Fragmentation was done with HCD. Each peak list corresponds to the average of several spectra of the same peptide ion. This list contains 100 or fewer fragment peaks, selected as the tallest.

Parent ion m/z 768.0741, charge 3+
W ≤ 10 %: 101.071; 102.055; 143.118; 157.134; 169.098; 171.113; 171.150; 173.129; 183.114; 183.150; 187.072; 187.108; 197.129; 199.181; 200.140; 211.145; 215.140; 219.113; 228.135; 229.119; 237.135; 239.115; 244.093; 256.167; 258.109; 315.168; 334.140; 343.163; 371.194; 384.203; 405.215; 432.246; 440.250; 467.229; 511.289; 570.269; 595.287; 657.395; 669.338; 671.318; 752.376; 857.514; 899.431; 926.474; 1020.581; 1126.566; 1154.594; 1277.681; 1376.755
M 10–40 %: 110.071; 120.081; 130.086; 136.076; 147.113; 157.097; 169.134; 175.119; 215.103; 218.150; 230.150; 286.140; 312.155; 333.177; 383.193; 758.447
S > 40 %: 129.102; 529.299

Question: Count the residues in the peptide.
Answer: A total of 21 residues.

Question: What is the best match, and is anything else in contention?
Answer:
* GVVDAFVHTVEQYVTKPVDAK, probability 99%

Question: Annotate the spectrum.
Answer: Imm-Q 101.071, Imm-E 102.055, Imm-H 110.071, Imm-F 120.081, a2+ 129.102, y1-NH3+ 130.086, Imm-Y 136.076, y1+ 147.113, b2+ 157.097, int PV-CO 169.134, int DA 187.072, int VD-CO 187.108, int PV 197.129, y2-H2O+ 200.140, int VD 215.103, y2+ 218.150, int AF 219.113, int VE 229.119, int TK 230.150, int VH 237.135, int HT 239.115, b3+ 256.167, int EQ 258.109, int VDA 286.140, int PVD 312.155, y3-H2O+ 315.168, y3+ 333.177, int DAF 334.140, b4+ 371.194, int PVDA 383.193, int FVH 384.203, y4+ 432.246, int KPVD 440.250, int HTVE 467.229, y5-H2O+ 511.289, y5+ 529.299, y6+ 657.395, y7+ 758.447, y8+ 857.514, b9+ 926.474, y9+ 1020.581, b11+ 1154.594, y11+ 1277.681, y12+ 1376.755